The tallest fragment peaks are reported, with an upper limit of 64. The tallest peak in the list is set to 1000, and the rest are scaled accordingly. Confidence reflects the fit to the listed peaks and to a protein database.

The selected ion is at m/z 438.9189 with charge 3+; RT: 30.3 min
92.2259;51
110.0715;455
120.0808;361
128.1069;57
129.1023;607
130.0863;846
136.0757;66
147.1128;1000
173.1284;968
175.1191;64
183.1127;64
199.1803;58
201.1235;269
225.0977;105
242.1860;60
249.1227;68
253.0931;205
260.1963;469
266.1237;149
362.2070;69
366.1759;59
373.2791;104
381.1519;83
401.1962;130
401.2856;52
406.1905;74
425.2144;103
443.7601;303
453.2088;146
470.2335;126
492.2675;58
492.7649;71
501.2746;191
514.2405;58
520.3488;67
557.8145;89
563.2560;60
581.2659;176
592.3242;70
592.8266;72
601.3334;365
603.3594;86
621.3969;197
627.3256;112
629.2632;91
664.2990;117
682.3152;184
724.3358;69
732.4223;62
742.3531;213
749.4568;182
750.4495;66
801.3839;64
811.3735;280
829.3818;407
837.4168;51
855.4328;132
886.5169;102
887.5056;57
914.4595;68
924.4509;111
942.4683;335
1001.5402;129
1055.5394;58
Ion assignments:
147.1128	y1 +K
260.1963	y2 +I
373.2791	y3 +L
520.3488	y4 +F
621.3969	y5 +T
749.4568	y6 +Q
886.5169	y7 +H
443.7601	y7(2+)
1001.5402	y8 +D
501.2746	y8(2+)
557.8145	y9(2+) +L
601.3334	y10(2+) +S
201.1235	b2 +IS
942.4683	b8
129.1023	y1-18
130.0863	y1-17
242.1860	y2-18
732.4223	y6-17
492.2675	y8-18(2+)
492.7649	y8-17(2+)
592.3242	y10-18(2+)
183.1127	b2-18
924.4509	b8-18
173.1284	a2
225.0977	internal DH-28
249.1227	internal TF
253.0931	internal DH
266.1237	internal HQ
362.2070	internal TFL
366.1759	internal LDH
381.1519	internal DHQ
453.2088	internal SLDH
514.2405	internal HQTF
110.0715	imm H
120.0808	imm F
592.8266	y10-18(2+) M+1
Call: ISLDHQTFLIK - high
Modified residues: none | Elemental formula: C61H99N15O17 | Error: +0.4 ppm | Species: Drosophila melanogaster | Neutral mass: 1313.735 Da | Stretches of unproven order: none

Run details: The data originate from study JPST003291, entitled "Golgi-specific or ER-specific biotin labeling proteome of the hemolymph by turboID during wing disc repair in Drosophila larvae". Biological source: Drosophila melanogaster. The study asks which fat body-derived humoral proteins, secreted through the Golgi, support wing imaginal disc repair in Drosophila larvae. Golgi-targeted (Mgat2-V5-TurboID), ER-targeted (BirA*G3-ER) or cytosolic (V5-TurboID) biotin ligases were expressed in the fat body. Biotinylated hemolymph proteins were profiled at 0 h and 6 h after genetic wing disc ablation, or without ablation, in three biological replicates. Experimental condition: material: larval hemolymph; genotype: fat body Mgat2-V5-TurboID (Golgi-targeted); treatment: wing disc ablation. Proteins were proteolysed with trypsin. Spectra were acquired by HCD fragmentation; the instrument was Q Exactive.